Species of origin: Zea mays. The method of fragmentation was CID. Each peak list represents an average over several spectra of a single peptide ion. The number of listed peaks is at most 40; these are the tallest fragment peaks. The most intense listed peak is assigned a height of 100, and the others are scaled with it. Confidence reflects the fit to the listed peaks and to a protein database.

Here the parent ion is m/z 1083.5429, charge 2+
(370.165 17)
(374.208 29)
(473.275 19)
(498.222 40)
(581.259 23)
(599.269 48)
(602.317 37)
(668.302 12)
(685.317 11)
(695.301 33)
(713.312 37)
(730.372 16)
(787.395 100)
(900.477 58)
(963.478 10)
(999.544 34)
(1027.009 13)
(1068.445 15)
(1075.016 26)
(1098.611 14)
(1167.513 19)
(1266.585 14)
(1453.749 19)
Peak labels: 370.165 -> b3 | 374.208 -> y4 | 473.275 -> y5 | 498.222 -> b4 | 581.259 -> b5-H2O | 599.269 -> b5 | 602.317 -> y6 | 685.317 -> a6 | 695.301 -> b6-H2O | 713.312 -> b6 | 730.372 -> y7 | 787.395 -> y8 | 900.477 -> y9 | 999.544 -> y10 | 1027.009 -> y19++ | 1068.445 -> b9 | 1075.016 -> precursor-NH3++ | 1098.611 -> y11 | 1167.513 -> b10 | 1266.585 -> b11 | 1453.749 -> y14
Proposed peptides:
  (+42.01)-AQQQTNPEEVVLGQEVGAAR (99%)
Modifications: acetylation on the N-terminus
Elemental formula: C90H148N28O34
Explained intensity: 97%
Bonds covered: 13 of 19